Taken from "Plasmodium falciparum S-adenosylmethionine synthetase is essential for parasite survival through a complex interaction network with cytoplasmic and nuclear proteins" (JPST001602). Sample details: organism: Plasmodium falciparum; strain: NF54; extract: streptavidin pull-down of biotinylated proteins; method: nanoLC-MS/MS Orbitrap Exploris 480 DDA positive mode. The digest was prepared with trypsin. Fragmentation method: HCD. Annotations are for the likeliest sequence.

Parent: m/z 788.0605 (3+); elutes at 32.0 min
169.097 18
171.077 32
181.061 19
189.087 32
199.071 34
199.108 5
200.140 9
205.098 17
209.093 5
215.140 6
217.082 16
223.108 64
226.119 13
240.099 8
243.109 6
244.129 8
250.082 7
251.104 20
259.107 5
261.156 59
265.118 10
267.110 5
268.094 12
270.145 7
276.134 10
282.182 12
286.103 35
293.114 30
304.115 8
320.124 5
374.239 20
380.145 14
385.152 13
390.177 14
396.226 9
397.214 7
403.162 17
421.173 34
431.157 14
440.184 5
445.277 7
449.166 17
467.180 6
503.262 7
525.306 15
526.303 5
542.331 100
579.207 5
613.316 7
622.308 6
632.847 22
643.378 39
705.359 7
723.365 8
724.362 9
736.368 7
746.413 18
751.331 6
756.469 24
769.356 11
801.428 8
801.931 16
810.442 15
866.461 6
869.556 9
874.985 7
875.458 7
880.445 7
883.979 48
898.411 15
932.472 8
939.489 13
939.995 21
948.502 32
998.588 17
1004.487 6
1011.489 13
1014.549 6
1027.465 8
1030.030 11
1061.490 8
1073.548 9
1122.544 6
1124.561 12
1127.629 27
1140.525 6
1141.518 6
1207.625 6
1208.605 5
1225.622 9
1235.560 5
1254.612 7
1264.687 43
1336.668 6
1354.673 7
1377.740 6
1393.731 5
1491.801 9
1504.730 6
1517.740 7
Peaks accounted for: int. PA 169.097; a2 189.087; b2-H2O 199.071; int. TP 199.108; int. LT 215.140; b2 217.082; int. SY-CO 223.108; int. QN 243.109; y2-NH3 244.129; int. SY 251.104; y2 261.156; int. YE-CO 265.118; int. HE 267.110; int. TPA 270.145; int. FQ 276.134; int. PAL 282.182; b3-H2O 286.103; int. YE 293.114; b3 304.115; y3 374.239; int. SYE 380.145; int. FQN 390.177; int. PALN 396.226; int. YEF 440.184; y4 445.277; b4-H2O 449.166; b4 467.180; int. FQNI 503.262; y5-NH3 525.306; y5 542.331; y11(2+) 632.847; y6 643.378; y13(2+) 746.413; y7 756.469; y14-H2O(2+) 801.428; y14-NH3(2+) 801.931; y14(2+) 810.442; y8 869.556; y15-H2O(2+) 874.985; y15-NH3(2+) 875.458; y15(2+) 883.979; y16-H2O(2+) 939.489; y16-NH3(2+) 939.995; y16(2+) 948.502; y9 998.588; y17(2+) 1030.030; y18(2+) 1073.548; y10 1127.629; y11 1264.687; y13 1491.801
Proposed peptides:
* ESSYEFQNIHEEILTPALNK: 0.99
Formula: C105H160N26O36
Theoretical neutral mass: 2361.1489 Da
Precursor error: +4.6 ppm
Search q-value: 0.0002
Measured neutral mass: 2361.160 Da
Order taken from the database: E1-S2, N8-I9, N19-K20